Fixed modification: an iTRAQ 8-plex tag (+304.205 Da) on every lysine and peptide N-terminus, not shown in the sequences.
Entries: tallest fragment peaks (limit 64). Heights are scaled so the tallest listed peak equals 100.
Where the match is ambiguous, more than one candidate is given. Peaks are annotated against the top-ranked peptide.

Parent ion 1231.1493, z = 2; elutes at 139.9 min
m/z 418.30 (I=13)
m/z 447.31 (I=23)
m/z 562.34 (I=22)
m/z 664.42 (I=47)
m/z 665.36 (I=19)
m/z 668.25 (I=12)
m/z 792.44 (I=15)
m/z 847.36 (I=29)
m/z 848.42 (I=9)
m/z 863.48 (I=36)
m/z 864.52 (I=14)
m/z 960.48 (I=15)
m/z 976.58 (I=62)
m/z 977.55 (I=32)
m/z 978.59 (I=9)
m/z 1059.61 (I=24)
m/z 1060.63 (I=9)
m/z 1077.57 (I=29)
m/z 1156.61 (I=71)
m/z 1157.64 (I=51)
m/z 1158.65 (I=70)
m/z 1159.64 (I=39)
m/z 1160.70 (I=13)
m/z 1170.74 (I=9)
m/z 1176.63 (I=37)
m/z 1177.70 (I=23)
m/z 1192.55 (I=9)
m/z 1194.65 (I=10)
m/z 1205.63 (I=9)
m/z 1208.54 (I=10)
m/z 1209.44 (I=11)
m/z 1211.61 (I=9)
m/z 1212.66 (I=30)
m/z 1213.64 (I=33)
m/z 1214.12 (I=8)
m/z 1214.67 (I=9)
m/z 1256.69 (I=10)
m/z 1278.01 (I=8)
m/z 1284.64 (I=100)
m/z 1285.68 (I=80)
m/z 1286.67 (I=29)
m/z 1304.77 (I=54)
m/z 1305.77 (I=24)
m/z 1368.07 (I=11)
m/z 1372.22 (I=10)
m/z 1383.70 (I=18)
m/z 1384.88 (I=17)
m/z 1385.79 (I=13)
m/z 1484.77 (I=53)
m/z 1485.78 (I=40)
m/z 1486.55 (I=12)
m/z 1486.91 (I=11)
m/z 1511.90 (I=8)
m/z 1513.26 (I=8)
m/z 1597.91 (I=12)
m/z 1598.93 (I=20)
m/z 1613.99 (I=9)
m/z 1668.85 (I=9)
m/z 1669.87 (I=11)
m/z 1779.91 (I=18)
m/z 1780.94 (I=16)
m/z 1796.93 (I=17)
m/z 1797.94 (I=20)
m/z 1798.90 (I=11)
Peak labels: b1 (418.30); y5 (447.31); y6 (562.34); b3 (664.42); b3 M+1 (665.36); b4 (792.44); y9 (847.36); y9 M+1 (848.42); b5 (863.48); b5 M+1 (864.52); y10 (960.48); b6 (976.58); b6 M+1 (977.55); b7-H2O or y11 (1059.61); b7 (1077.57); y12 (1156.61); y12 M+1 (1157.64); b8-H2O (1158.65); b8-H2O M+1 (1159.64); b8 (1176.63); b8 M+1 (1177.70); a9 (1205.63); y14 (1284.64); y14 M+1 (1285.68); b10 (1304.77); b10 M+1 (1305.77); y15 (1383.70); y15 M+1 (1384.88); y16 (1484.77); y16 M+1 (1485.78); y17 (1597.91); b13 (1613.99); y18 (1668.85); y18 M+1 (1669.87); y19-NH3 (1779.91); y19-NH3 M+1 (1780.94); y19 (1796.93); y19 M+1 (1797.94)
Matches:
1. IMDQAITVGAPVIGLN(deam)DSGGAR with an M+1 precursor, probability 90%
Modifications: deamidation on N16; Intensity explained: 78%; Bond coverage: 12 of 21; Organism: Homo sapiens; Neutral mass: 2460.284 Da (M+1 peak); Order not shown by the fragments: M2-D3, G9-A10, P11-V12, G14-N16, S18-R22

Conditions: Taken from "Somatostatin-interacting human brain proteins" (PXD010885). The sample material stems from Homo sapiens. Conditions of this sample: material: brain frontal lobe extract; clinical group: non-dementia postmortem; extract: streptavidin affinity capture eluate with biotinylated somatostatin peptide baits; mixed baits: SST28, SST14, SST14Δ7–10 control. The peptides result from digestion with trypsin. Peptides were fragmented with CID and the spectra were recorded on Orbitrap Fusion ETD. Fragment masses are of low resolution, good to about 0.5 m/z.